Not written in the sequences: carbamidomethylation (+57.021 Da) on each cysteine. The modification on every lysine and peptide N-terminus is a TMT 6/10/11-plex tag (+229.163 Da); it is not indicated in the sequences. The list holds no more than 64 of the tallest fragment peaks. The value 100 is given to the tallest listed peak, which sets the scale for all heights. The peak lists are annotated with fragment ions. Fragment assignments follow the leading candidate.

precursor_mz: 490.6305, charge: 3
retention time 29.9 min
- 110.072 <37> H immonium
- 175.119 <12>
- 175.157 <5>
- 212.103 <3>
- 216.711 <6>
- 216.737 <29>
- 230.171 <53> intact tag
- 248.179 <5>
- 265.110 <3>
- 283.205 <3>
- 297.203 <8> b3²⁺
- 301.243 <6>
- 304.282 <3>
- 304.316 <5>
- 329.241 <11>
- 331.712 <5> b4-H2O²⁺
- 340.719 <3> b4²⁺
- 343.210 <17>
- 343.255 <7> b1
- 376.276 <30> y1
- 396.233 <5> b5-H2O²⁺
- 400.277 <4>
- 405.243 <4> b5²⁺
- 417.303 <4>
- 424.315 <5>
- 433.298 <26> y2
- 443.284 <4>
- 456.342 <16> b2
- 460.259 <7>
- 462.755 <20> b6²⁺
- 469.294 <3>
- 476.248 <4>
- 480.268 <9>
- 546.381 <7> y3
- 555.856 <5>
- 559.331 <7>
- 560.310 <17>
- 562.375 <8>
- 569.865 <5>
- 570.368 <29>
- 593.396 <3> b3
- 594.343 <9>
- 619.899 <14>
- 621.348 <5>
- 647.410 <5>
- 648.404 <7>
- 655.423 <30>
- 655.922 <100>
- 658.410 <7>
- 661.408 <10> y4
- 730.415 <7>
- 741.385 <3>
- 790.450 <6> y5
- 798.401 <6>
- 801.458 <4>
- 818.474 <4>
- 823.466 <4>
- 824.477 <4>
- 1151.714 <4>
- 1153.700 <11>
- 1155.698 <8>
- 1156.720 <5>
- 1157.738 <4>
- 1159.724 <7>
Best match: ILHSEDLGK
Match confidence: almost certain
Mods: only the fixed ones
Molecular formula: C60[13C]8H114N14[15N]2O19
Precursor mass error: +2.8 ppm
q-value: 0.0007
Source protein: SUMO-activating enzyme subunit 2 (Uba2, B1WC32)
Position in protein: 531-539
Taxon: Rattus norvegicus
Termini: one end was not made by the enzyme

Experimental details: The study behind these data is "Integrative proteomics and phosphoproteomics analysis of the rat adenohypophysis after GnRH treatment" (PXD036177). Sample source (organism): Rattus norvegicus. The sample: material: adenohypophysis; multiplexed conditions: negative control and GnRH (gonadorelin) treated. Cleavage enzyme: trypsin. Instrument: Q Exactive HF (fragmentation by HCD).